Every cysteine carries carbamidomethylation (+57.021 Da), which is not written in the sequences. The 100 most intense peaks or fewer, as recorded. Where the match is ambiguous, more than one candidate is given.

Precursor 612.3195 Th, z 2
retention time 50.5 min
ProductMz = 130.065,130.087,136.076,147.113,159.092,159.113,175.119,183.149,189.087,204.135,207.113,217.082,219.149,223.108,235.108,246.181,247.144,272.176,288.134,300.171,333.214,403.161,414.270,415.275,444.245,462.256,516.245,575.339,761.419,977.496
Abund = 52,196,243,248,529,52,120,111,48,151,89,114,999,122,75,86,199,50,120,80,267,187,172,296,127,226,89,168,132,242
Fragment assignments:
- 147.113: y1
- 246.181: y2
- 333.214: y3
- 462.256: y4
- 575.339: y5
- 761.419: y6
- 977.496: y8
- 247.144: b2
- 130.087: y1-17
- 444.245: y4-18
- 219.149: a2
- 189.087: internal SE-28
- 207.113: internal FS-28
- 217.082: internal SE
- 235.108: internal FS
- 272.176: internal WL-28
- 300.171: internal WL
- 403.161: internal SEW
- 516.245: internal SEWL
- 159.092: imm(W)
Sequence: VFSEWLESVK
How sure: high, 99%
Modified residues: none | Calculated monoisotopic mass: 1222.6234 Da | Precursor error: +0.9 ppm | Explained intensity: 74% | Species: Equus caballus | Residues whose order the peaks leave open: V1-F2, S3-E4

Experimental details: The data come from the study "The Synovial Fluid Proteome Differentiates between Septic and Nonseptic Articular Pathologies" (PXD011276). Sampled organism(s): Equus caballus. The sample: material: synovial fluid; health: healthy; collection: post mortem, abattoir; extract: ProteoMiner low-abundance protein enrichment, on-bead tryptic digest. The peptides result from digestion with trypsin. Instrument | Q Exactive.